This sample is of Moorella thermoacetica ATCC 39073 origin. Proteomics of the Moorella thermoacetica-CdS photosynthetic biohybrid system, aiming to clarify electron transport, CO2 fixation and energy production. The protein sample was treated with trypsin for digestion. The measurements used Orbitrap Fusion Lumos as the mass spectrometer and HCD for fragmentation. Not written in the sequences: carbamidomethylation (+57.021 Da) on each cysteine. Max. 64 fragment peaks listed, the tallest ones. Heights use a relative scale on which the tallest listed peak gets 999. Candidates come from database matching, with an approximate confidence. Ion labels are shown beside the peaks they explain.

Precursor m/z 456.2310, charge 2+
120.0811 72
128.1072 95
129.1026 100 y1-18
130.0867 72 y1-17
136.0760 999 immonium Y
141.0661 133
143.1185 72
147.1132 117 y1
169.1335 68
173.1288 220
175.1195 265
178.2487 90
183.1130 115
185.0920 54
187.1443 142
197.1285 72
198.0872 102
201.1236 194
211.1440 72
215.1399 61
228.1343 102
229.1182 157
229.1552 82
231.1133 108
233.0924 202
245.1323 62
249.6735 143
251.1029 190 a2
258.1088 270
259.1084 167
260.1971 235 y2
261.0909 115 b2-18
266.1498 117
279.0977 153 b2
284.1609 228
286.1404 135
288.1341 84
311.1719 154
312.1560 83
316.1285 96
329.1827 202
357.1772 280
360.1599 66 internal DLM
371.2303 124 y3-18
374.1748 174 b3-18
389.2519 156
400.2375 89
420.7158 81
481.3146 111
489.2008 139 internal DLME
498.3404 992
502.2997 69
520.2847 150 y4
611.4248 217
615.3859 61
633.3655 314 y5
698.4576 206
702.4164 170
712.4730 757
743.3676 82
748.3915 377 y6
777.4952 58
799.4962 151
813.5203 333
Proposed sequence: YDLMEIK (0.99)
Elemental formula: C41H66N8O13S | Precursor error: +0.5 ppm | Matched intensity: 29% | Bond coverage: 5 of 6 | Order taken from the database: M4-E5